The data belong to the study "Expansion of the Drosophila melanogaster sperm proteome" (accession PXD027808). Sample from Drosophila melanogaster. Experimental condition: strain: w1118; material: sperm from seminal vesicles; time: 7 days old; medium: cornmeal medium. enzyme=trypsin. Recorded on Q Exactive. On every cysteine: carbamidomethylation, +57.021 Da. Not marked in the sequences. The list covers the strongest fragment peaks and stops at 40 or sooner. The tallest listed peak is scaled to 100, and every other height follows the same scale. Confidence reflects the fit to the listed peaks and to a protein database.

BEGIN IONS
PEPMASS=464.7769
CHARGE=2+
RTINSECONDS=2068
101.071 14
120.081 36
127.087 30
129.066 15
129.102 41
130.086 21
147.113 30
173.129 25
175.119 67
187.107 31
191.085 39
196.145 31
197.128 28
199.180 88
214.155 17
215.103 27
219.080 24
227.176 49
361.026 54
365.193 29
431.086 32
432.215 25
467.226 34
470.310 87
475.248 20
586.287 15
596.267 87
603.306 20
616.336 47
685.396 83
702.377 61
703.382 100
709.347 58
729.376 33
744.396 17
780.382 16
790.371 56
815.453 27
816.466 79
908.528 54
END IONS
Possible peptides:
  ILVQQAEK | 99%
Formula: C41H73N11O13
Monoisotopic mass: 927.5389 Da
Mass error: +0.3 ppm
Matched intensity: 24%
Backbone bonds with an ion: 5 of 7
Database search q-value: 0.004
Stretches of unproven order: Q5-E7
Ion assignments: 199.180 [a2], 702.377 [y6], 227.176 [b2], 129.102 [y1-H2O], 147.113 [y1], 815.453 [y7], 130.086 [y1-NH3], 475.248 [y4], 603.306 [y5], 586.287 [y5-NH3], 101.071 [imm Q]
Further peaks fit a co-eluting peptide: M(+15.99)AIEYER, 2+, precursor 464.22. Ions: 175.119 [y1], 219.080 [b2], 467.226 [y3], 596.267 [y4], 709.347 [y5], 780.382 [y6]